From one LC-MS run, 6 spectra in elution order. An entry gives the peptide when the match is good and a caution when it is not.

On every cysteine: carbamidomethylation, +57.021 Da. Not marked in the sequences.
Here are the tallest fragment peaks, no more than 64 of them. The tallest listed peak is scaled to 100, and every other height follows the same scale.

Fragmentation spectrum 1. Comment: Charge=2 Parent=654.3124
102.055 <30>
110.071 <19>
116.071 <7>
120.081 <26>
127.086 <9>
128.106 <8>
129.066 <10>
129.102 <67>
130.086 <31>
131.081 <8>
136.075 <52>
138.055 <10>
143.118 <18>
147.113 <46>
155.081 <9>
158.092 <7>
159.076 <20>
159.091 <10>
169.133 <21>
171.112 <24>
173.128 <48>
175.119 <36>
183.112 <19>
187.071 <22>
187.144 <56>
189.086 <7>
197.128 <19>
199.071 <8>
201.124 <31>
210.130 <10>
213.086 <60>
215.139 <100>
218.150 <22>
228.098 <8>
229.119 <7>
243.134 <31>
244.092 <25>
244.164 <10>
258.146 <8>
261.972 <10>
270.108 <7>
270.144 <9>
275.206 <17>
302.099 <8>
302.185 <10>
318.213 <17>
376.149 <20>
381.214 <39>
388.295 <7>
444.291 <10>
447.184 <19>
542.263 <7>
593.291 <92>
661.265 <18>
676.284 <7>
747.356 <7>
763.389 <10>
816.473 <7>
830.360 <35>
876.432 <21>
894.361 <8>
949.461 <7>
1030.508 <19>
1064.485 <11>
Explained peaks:
147.113: y1 +K
218.150: y2 +A
381.214: y3 +Y
593.291: y5 +PD
763.389: y7 +GL
949.461: y9 +GE
1064.485: y10 +D
243.134: b2 +IE
129.102: y1-H2O
130.086: y1-NH3
201.124: y2-NH3
215.139: a2
244.092: internal-GEG
302.099: internal-EDG
376.149: internal-PDY
447.184: internal-PDYA
102.055: immonium E
136.075: immonium Y
Best hit: IEDGEGLPDYAK as its M+1 isotope (firm)
Share of listed intensity explained: 46%
Protein: fumarate hydratase (FUM1, B7FWX5)
Location: 431-442

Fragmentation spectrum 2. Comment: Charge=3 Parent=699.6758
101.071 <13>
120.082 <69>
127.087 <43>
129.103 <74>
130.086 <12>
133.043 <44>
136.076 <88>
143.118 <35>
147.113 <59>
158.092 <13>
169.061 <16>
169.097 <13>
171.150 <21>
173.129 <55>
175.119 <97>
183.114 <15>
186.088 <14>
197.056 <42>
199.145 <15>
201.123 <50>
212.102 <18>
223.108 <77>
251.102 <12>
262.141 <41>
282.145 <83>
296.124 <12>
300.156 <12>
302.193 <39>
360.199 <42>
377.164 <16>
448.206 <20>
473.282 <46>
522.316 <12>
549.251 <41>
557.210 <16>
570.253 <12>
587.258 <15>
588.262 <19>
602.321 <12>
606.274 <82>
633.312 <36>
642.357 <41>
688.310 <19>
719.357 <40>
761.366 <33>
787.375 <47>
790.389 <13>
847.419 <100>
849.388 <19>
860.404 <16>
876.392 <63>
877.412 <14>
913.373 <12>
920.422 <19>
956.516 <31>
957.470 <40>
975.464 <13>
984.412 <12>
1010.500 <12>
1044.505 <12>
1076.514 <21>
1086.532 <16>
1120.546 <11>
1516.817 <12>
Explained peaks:
175.119: y1 +R
360.199: y4 +GGA
473.282: y5 +I
633.312: y6 +C
761.366: y7 +Q
876.392: y8 +D
975.464: y9 +V
1076.514: y10 +T
251.102: b2 +SY
158.092: y1-NH3
223.108: a2
186.088: internal-GGA
101.071: immonium Q
133.043: immonium C(cam)
136.076: immonium Y
Best hit: SYGSEVIGQVTVDQCIGGAR as its M+1 isotope (good)
Share of listed intensity explained: 30%
Protein: Citrate synthase (PHATRDRAFT_30145, B7G9P5)
Location: 58-77

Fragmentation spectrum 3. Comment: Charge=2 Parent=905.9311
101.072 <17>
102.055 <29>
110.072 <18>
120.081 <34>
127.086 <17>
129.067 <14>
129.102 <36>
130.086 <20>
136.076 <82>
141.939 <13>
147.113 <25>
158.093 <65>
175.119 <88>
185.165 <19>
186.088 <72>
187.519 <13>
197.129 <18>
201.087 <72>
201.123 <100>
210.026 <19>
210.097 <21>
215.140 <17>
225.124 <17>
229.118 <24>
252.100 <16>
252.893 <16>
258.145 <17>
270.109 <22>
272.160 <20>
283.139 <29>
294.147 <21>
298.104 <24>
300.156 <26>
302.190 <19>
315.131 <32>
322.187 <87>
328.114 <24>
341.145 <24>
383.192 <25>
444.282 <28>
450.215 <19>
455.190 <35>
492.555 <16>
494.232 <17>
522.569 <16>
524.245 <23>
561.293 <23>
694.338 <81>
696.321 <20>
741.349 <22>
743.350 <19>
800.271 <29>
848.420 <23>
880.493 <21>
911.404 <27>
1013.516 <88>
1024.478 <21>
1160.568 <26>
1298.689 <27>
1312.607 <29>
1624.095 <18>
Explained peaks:
147.113: y1 +K
294.147: y2 +M(ox)
524.245: y4 +ET
696.321: y6 +AT
911.404: y8 +SQ
1024.478: y9 +L
848.420: y16++
186.088: b2 +NA
315.131: b3 +E
129.102: y1-H2O
130.086: y1-NH3
561.293: y5-CH4SO
298.104: b3-NH3
455.190: b5-H2O
158.093: a2
272.160: internal-SAL
101.072: immonium Q
102.055: immonium E
Best hit: NAESALAELSQATETM(ox)K as its M+1 isotope (firm)
Share of listed intensity explained: 28%
Protein: Nucleoprotein TPR/MLP1 domain-containing protein (PHATRDRAFT_35556, B7FZR5)
Location: 910-926

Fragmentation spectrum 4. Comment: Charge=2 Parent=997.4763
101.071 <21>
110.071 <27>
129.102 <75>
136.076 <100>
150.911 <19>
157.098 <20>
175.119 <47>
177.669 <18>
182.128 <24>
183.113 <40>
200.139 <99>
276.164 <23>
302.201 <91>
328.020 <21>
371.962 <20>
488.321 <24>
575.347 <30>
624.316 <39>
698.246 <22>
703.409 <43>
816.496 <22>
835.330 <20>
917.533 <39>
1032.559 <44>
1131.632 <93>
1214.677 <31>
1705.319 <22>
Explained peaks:
175.119: y1 +R
276.164: y2 +T
488.321: y4 +LV
575.347: y5 +S
703.409: y6 +Q
816.496: y7 +I
917.533: y8 +T
1032.559: y9 +D
1131.632: y10 +V
1214.677: y11-CH4SO
101.071: a1
200.139: a2
129.102: internal-VG-CO
157.098: internal-VG
Best hit: QVGDEDAM(ox)VDTIQSLVTR as its M+1 isotope (fair) or Q(deam)VGDEDAM(ox)VDTIQSLVTR (speculative)
Either deamidation, or the instrument picked a heavier isotope.
Protein: PSMD12/CSN4-like N-terminal domain-containing protein (PTTT1_LOCUS3990, A0A8J9SVG0)
Location: 77-94

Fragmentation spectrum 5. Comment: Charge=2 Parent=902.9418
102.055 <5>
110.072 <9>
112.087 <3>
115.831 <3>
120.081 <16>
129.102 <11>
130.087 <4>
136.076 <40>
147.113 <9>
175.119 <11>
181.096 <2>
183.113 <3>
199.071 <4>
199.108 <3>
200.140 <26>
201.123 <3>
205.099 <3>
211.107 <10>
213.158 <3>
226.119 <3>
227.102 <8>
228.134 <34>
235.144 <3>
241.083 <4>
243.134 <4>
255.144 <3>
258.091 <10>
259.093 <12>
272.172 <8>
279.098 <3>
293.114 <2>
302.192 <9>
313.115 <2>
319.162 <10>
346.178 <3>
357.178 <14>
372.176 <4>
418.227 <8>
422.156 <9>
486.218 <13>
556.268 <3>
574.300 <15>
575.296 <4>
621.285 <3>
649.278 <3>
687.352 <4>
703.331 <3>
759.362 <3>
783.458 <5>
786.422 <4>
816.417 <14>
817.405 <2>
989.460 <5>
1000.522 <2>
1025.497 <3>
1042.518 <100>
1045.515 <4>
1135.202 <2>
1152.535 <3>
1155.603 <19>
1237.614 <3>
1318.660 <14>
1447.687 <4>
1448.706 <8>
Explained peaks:
175.119: y1 +R
272.172: y2 +P
574.300: y5 +SSQ
703.331: y6 +E
816.417: y7 +L
1042.518: y9 +PE
1155.603: y10 +L
1318.660: y11 +Y
1447.687: y12 +E
228.134: b2 +NL
357.178: b3 +E
486.218: b4 +E
649.278: b5 +Y
255.144: y2-NH3
1025.497: y9-NH3
211.107: b2-NH3
200.140: a2
621.285: a5
199.108: internal-PE-CO
226.119: internal-QP
227.102: internal-PE
241.083: internal-EE-H2O
243.134: internal-LE
259.093: internal-EE
293.114: internal-EY
372.176: internal-LEE
422.156: internal-EEY
102.055: immonium E
112.087: immonium R-NH3
136.076: immonium Y
Best hit: NLEEYLPELESSQPR as its M+1 isotope (firm)
Share of listed intensity explained: 70%
Protein: Uncharacterized protein (PHATRDRAFT_38299, B7G5H8)
Location: 224-238

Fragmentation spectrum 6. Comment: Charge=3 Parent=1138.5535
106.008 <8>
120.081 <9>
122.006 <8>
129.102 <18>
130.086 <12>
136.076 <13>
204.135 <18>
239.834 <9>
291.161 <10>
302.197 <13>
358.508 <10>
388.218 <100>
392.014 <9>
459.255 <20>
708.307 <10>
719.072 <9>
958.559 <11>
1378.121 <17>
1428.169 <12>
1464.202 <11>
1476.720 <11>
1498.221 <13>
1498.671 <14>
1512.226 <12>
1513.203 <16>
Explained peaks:
204.135: y2 +GK
291.161: y3 +S
388.218: y4 +P
459.255: y5 +A
1476.720: b27++
1512.226: b28++ +A
129.102: y1-H2O
130.086: y1-NH3
136.076: immonium Y
Best hit: AALGAGYDSEAQYDRDDSVREEIIEVVAPSGK as its M+3 isotope (tentative)

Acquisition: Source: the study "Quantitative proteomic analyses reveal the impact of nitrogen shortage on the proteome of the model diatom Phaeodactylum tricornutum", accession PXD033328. Origin (species): Phaeodactylum tricornutum. Recorded for this sample: strain: Pt1 CCMP2561; material: cells; time: 7 days. Protease for the digest: trypsin. Instrument: Q Exactive HF; fragmentation: HCD.